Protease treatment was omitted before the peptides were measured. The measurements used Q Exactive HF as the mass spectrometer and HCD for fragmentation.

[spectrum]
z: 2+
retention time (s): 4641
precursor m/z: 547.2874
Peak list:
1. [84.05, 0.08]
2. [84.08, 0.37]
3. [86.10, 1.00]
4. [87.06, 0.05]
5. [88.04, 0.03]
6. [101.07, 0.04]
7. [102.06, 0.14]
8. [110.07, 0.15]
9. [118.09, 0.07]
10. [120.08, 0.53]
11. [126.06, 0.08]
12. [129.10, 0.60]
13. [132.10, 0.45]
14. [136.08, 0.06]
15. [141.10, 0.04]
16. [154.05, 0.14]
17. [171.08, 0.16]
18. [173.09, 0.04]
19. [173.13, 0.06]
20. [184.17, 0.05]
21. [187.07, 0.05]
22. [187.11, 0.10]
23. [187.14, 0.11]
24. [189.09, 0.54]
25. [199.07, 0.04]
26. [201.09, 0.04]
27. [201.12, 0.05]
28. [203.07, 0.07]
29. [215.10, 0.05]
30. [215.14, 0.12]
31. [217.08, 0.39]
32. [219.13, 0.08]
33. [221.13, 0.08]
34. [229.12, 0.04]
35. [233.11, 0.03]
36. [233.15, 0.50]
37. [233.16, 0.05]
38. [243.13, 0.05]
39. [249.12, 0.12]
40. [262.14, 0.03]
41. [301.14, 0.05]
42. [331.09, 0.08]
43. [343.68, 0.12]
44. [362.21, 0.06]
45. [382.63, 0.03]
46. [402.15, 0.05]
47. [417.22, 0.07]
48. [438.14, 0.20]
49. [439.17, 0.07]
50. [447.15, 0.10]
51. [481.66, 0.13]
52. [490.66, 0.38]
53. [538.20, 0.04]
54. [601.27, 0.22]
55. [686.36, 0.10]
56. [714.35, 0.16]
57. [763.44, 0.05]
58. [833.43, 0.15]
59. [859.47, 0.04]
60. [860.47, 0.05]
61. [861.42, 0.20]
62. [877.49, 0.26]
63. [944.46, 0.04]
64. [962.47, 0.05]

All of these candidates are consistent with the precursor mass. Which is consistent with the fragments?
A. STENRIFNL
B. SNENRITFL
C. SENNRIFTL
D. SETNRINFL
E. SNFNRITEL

Candidate C. Compare the matched b and y ions: 3 for A, 6 for B, 10 for C, 4 for D and 4 for E.

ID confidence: very high
Peak labels: 132.10 is y1+, 233.15 is y2+, 763.44 is y6+, 877.49 is y7+, 217.08 is b2+, 601.27 is b5+, 301.14 is b5++, 714.35 is b6+, 861.42 is b7+, 962.47 is b8+, 215.14 is y2-H2O+, 362.21 is y3-H2O+, 859.47 is y7-H2O+, 199.07 is b2-H2O+, 944.46 is b8-H2O+, 189.09 is a2+, 686.36 is a6+, 833.43 is a7+, 221.13 is internal-FT-CO, 249.12 is internal-FT, 84.05 is E-H2O immonium, 86.10 is L/I immonium, 87.06 is N immonium, 102.06 is E immonium, 120.08 is F immonium, 860.47 is y7-H2O+ iso1